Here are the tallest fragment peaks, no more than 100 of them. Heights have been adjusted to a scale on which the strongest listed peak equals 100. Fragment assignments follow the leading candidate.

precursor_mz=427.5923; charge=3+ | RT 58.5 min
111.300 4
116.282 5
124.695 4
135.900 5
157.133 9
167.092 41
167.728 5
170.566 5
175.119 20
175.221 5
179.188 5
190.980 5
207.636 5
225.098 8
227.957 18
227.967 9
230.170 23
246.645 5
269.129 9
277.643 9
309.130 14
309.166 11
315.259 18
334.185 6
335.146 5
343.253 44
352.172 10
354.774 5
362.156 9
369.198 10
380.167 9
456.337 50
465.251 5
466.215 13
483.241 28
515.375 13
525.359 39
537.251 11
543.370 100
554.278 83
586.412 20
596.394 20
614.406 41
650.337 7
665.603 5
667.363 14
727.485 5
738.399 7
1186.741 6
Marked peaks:
- 175.119: y1
- 369.198: y2
- 483.241: y3
- 554.278: y4
- 277.643: y4^2+
- 667.363: y5
- 334.185: y5^2+
- 738.399: y6
- 343.253: b1
- 456.337: b2
- 543.370: b3
- 614.406: b4
- 727.485: b5
- 352.172: y2-NH3
- 466.215: y3-NH3
- 537.251: y4-NH3
- 269.129: y4-NH3^2+
- 650.337: y5-NH3
- 525.359: b3-H2O
- 596.394: b4-H2O
- 315.259: a1
- 515.375: a3
- 586.412: a4
- 309.130: internal NH[Carbamidomethyl]
- 380.167: internal ANH[Carbamidomethyl]
- 230.170: whole tag
Match: [TMT6plex]-LLSAIANH[Carbamidomethyl]R (90%)
Modified residues: a TMT 6/10/11-plex tag on the N-terminus and carbamidomethylation on H8
Share of listed intensity explained: 77%
Bond coverage: 8 of 8
Protein's organism: Drosophila melanogaster
Neutral mass: 1279.755 Da
Residues the ladder does not order: none

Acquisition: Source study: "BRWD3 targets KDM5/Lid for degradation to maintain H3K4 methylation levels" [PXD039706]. Taxon: Drosophila melanogaster. Sample details: material: embryos; time: 18-24 h after egg laying; extract: anti-HA immunoprecipitation; mixed conditions: BRWD3-HA IP and Oregon-R control IP, 3 replicates each. The digesting enzyme was trypsin. How were the spectra acquired? On Orbitrap Fusion, using HCD.